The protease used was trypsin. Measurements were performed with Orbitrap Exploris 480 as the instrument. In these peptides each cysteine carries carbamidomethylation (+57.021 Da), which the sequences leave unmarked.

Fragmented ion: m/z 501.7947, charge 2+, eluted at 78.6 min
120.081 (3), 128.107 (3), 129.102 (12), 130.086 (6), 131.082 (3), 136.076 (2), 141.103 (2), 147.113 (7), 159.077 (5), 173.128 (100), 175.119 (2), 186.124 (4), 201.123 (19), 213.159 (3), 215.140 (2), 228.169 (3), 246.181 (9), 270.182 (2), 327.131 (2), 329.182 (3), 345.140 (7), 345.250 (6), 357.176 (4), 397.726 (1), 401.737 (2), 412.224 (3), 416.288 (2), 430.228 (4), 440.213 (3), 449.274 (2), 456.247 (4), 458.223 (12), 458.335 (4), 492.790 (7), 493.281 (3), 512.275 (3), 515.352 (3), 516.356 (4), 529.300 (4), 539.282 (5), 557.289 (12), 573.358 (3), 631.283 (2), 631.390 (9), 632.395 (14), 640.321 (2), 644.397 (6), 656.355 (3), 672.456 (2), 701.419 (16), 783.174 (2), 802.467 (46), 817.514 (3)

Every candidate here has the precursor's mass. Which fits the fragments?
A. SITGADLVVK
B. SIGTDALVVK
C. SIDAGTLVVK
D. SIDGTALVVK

Option A: SITGADLVVK. Matched b and y ions per candidate: 11 for A, 8 for B, 7 for C and 7 for D.

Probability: 99%
Fragment assignments: y1-H2O 129.102, y1-NH3 130.086, int(TG-CO) 131.082, y1 147.113, int(TG) 159.077, a2 173.128, b2 201.123, int(LV) 213.159, int(IT) 215.140, y2-H2O 228.169, y2 246.181, int(TGAD) 345.140, y3 345.250, int(GADL) 357.176, y8++ 401.737, b5 430.228, y9-H2O++ 449.274, y4 458.335, precursor-H2O++ 492.790, precursor-NH3++ 493.281, y5 573.358, y6 644.397, y7 701.419, y8 802.467